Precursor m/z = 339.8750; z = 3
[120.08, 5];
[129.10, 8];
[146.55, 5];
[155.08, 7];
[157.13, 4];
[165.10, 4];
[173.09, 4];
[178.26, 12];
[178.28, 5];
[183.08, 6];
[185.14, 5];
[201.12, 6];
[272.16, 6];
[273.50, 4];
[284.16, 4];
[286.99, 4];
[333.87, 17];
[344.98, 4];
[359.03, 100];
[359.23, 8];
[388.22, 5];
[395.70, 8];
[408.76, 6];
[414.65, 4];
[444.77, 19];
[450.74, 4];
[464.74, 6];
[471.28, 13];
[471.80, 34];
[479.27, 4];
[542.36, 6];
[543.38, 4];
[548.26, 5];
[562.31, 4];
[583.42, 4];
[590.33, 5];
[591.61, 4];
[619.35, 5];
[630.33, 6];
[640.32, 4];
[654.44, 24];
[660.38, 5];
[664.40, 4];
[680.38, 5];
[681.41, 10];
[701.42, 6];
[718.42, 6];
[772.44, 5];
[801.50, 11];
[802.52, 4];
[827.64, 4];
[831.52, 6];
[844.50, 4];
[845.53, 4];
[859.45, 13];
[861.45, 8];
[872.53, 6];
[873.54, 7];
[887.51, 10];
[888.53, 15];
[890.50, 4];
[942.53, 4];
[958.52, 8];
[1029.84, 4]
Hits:
1. EAFKPKIGK | 99%
Chemical formula: C48H80N12O12; Theoretical neutral mass: 1016.6019 Da; Precursor mass error: +1.3 ppm; Bonds covered: 8 of 8; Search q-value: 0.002; Protein match: Protein lin-54 homolog (LIN54, Q6MZP7); Protein's organism: Homo sapiens; Stretches of unproven order: none
Interpreted peaks: 654.44 is z6, 444.77 is c8²⁺, 333.87 is prec-H2O³⁺, 888.53 is c8, 801.50 is z7, 129.10 is y1-H2O, 542.36 is y5, 831.52 is c7, 183.08 is b2-H2O, 872.53 is z8, 718.42 is c6, 120.08 is imm. F, 590.33 is c5, 802.52 is z7+H, 173.09 is a2

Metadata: Derived from Homo sapiens. Experimental condition: clinical group: acute myeloid leukemia; extract: HLA-bound peptides (immunoprecipitation). Note that the peptides were measured with no protease digestion. The data were collected using EThcD fragmentation.